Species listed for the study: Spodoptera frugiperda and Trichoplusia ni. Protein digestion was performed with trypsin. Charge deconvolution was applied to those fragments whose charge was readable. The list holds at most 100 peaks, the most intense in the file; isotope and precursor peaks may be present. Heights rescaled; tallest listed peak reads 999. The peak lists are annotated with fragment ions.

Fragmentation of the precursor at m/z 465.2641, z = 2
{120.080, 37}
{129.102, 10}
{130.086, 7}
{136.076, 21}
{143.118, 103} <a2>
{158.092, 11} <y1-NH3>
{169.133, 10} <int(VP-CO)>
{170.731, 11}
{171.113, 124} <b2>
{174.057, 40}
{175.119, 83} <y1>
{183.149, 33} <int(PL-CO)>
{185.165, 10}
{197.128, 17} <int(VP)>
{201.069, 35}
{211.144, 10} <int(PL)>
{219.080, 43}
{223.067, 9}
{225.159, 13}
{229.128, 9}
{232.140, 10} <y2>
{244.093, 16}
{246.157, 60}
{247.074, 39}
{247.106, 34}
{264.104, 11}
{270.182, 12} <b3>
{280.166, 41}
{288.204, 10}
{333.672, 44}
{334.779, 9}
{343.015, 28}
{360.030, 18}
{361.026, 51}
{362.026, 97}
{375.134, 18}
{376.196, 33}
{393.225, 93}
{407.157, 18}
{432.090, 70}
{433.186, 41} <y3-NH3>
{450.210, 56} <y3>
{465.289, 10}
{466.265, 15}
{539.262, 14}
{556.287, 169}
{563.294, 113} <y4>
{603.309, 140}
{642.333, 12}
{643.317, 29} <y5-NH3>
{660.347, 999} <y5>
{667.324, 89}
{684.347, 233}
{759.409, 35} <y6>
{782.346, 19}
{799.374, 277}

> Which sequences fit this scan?
GLVPLW(diox)GR, high, 90%

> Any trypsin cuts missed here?
No.

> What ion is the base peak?
m/z 660.347 represents y5, namely the last 5 residues (PLWGR), charge 1+.

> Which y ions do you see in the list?
y1, y2, y3, y4, y5 and y6.

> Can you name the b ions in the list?
b2 and b3.